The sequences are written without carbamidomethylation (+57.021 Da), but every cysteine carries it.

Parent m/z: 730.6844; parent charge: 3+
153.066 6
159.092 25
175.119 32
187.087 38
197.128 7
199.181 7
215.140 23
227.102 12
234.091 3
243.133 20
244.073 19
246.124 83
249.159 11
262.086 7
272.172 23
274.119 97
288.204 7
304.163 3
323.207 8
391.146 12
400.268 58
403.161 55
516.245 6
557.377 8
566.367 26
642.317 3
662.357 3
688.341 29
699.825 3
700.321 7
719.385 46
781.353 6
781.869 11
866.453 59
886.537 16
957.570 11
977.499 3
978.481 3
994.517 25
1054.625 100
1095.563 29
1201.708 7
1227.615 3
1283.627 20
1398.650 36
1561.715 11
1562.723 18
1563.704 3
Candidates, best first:
  SWEIIYN(+0.98)GMTQFGFDKPR: secure
Modified residues: deamidation on N7 | Formula: C101H144N24O29S | Theoretical neutral mass: 2189.0252 Da | Error: +2.8 ppm | Backbone bonds with an ion: 14 of 17 | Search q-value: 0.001 | Observed mass: 2189.031 Da | Order taken from the database: S1-W2, G8-M9, F14-D15
Explained peaks:
153.066 6 n/a
159.092 25 imm. W
175.119 32 y1+
187.087 38 n/a
197.128 7 n/a
199.181 7 n/a
215.140 23 int EI-CO
227.102 12 n/a
234.091 3 n/a
243.133 20 int EI
244.073 19 n/a
246.124 83 a2+
249.159 11 n/a
262.086 7 n/a
272.172 23 y2+
274.119 97 b2+
288.204 7 n/a
304.163 3 n/a
323.207 8 n/a
391.146 12 n/a
400.268 58 y3+
403.161 55 b3+
516.245 6 b4+
557.377 8 n/a
566.367 26 n/a
642.317 3 y11++
662.357 3 y5+
688.341 29 n/a
699.825 3 y12++
700.321 7 n/a
719.385 46 y6+
781.353 6 y13++
781.869 11 n/a
866.453 59 y7+
886.537 16 n/a
957.570 11 n/a
977.499 3 y8-NH3+
978.481 3 n/a
994.517 25 y8+
1054.625 100 n/a
1095.563 29 y9+
1201.708 7 n/a
1227.615 3 n/a
1283.627 20 y11+
1398.650 36 y12+
1561.715 11 y13+
1562.723 18 y13+ iso1
1563.704 3 n/a

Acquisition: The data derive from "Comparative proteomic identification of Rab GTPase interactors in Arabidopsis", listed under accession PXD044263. The sample was obtained from Arabidopsis thaliana. Recorded for this sample: strain: Col-0; material: roots; treatment: naphthyl acetic acid; dose: 5 µM; time: 3 days after treatment (17 days growth); medium: 0.3x Murashige and Skoog, 1% sucrose, liquid; extract: anti-GFP co-immunoprecipitation of crosslinked microsomes. For digestion, trypsin was used. Mass spectrometer: Q Exactive.